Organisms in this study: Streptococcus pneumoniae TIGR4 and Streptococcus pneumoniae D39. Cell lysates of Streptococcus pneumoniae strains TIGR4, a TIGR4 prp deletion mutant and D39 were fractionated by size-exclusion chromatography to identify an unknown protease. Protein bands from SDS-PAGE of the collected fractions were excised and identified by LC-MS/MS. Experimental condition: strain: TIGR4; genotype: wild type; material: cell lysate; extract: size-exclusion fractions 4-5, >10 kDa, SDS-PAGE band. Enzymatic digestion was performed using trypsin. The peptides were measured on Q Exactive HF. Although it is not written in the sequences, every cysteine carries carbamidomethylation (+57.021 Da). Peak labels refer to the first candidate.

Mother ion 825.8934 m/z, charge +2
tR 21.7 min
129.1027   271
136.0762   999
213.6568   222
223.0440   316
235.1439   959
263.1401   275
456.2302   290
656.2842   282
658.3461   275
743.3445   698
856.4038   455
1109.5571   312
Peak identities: 743.3445 is y7+, 856.4038 is y8+, 263.1401 is b2+, 129.1027 is y1-H2O+, 1109.5571 is y11-CH4SO+, 235.1439 is a2+, 136.0762 is imm. Y
Top candidate: YVSQGM(+15.99)ILSAEHDGK
Match probability: 60%
Could also be: n/a